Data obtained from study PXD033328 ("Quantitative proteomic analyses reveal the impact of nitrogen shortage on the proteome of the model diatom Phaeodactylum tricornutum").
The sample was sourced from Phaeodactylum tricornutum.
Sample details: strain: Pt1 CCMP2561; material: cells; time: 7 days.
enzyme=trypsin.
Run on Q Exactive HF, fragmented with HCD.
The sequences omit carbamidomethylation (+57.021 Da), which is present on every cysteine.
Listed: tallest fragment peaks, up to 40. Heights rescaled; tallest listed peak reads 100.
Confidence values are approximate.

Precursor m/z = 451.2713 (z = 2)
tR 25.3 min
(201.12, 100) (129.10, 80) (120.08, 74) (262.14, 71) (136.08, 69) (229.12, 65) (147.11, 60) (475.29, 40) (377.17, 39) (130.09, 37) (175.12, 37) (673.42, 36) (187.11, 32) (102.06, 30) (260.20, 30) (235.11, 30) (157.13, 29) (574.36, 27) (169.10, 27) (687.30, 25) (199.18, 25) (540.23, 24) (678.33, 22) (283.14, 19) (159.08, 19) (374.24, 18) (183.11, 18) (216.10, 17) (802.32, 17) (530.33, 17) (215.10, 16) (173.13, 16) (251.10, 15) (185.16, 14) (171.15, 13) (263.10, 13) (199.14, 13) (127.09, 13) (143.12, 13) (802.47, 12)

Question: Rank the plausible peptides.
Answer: VEVVTNLK
Confidence: 0.99

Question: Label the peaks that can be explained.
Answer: a(2) 201.12, y(1)-H2O 129.10, b(2) 229.12, y(1) 147.11, y(4) 475.29, y(1)-NH3 130.09, y(6) 673.42, imm(E) 102.06, y(2) 260.20, y(5) 574.36, y(3) 374.24, y(7) 802.47
Apparently also in the isolation window: VDFYDDK/2 at m/z 451.20, with b(2) 215.10, y(2) 262.14, y(3) 377.17, y(4) 540.23, y(5) 687.30, y(6) 802.32